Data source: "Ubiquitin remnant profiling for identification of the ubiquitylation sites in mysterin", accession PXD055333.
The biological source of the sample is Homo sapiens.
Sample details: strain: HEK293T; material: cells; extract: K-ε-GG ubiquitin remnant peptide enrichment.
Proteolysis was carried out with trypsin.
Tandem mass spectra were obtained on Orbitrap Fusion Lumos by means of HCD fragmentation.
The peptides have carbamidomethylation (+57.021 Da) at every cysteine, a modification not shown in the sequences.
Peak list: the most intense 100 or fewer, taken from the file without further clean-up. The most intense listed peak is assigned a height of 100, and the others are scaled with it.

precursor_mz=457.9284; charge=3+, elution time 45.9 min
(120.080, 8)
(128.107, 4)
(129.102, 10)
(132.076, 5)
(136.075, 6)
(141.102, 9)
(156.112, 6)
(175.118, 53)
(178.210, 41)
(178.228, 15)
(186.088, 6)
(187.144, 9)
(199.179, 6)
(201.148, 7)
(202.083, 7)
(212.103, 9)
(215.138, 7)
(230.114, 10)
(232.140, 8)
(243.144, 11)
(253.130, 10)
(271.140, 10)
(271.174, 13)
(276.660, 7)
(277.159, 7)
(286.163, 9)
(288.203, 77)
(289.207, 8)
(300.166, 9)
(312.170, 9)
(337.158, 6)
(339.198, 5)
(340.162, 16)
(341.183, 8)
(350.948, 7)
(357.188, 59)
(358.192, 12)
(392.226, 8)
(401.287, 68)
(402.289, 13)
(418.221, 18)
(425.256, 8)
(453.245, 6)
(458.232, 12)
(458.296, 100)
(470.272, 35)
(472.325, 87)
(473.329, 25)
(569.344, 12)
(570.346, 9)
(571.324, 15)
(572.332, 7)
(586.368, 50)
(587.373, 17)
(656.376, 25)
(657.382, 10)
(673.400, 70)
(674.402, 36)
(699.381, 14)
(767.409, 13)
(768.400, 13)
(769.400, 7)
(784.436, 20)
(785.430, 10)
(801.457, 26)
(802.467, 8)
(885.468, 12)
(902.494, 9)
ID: NK[GG]ITQSNAILR (almost certain)
PTMs: a diglycine remnant of ubiquitin on K2 | Elemental formula: C57H102N20O19 | Theoretical neutral mass: 1370.7630 Da | Precursor mass error: +0.3 ppm | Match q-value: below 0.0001 | Protein: Glutathione S-transferase Mu 3 (GSTM3, P21266) | Position in protein: 72-82 | Neutral mass: 1370.763 Da | Order not shown by the fragments: N1-K2
Peak annotations: y1 175.12, int(NA) 186.09, int(IT-CO) 187.14, y3++ 201.15, int(SN) 202.08, int(TQ-H2O) 212.10, int(IT) 215.14, int(TQ) 230.11, y2-NH3 271.17, b4-H2O++ 277.16, b4++ 286.16, y2 288.20, y2 M+1 289.21, b2-NH3 340.16, b5-H2O++ 341.18, b2 357.19, b2 M+1 358.19, y7-H2O++ 392.23, y3 401.29, y3 M+1 402.29, b3-NH3 453.25, b3 470.27, y4 472.33, y4 M+1 473.33, y5-NH3 569.34, y5-NH3 M+1 570.35, b4 571.32, b4 M+1 572.33, y5 586.37, y5 M+1 587.37, y6-NH3 656.38, y6-NH3 M+1 657.38, y6 673.40, y6 M+1 674.40, b5 699.38, b6-H2O 768.40, b6-H2O M+1 769.40, y7-NH3 784.44, y7 801.46, y7 M+1 802.47